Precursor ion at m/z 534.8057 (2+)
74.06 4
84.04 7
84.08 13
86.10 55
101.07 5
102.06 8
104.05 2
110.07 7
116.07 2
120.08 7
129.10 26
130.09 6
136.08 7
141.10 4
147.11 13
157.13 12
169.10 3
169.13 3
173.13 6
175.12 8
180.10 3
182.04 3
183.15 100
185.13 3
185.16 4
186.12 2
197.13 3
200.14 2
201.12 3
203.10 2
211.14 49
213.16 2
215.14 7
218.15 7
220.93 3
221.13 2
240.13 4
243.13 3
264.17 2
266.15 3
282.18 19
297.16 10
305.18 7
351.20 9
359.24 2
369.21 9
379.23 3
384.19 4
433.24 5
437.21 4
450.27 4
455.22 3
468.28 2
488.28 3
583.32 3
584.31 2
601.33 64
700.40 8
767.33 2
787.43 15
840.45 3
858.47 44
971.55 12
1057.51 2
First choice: PLASVPAQSAK 99%
PTMs: none; Molecular formula: C47H81N13O15; From protein: Zinc finger CCCH-type antiviral protein 1-like (ZC3HAV1L, Q96H79); Order not shown by the fragments: P6-A7
Interpreted peaks: 183.15 a2, 601.33 y6, 86.10 Imm-L/I, 211.14 b2, 858.47 y9, 129.10 y1-H2O, 282.18 b3, 787.43 y8, 147.11 y1, 84.08 Imm-K-NH3, 971.55 y10, 157.13 int LA-CO, 297.16 int PAQ, 369.21 b4, 351.20 b4-H2O, 700.40 y7, 84.04 Imm-Q-NH3, 218.15 y2, 305.18 y3, 130.09 y1-NH3, 101.07 Imm-Q, 433.24 y4, 141.10 int PA-CO, 450.27 b5-H2O, 384.19 int PAQS, 201.12 y2-NH3, 185.13 int LA, 169.10 int PA, 455.22 int PAQSA, 197.13 int VP, 583.32 y6-H2O, 169.13 int VP-CO, 840.45 y9-H2O, 200.14 y2-H2O, 264.17 b3-H2O, 468.28 b5

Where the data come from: The sample derives from Homo sapiens. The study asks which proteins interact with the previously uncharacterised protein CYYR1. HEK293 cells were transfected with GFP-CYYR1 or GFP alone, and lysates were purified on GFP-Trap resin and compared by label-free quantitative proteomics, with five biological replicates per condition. Sample details: strain: HEK293; material: cell lysate; extract: GFP-Trap affinity pull-down. Proteolysis: trypsin. Spectra were acquired by HCD fragmentation; the instrument was Q Exactive HF-X.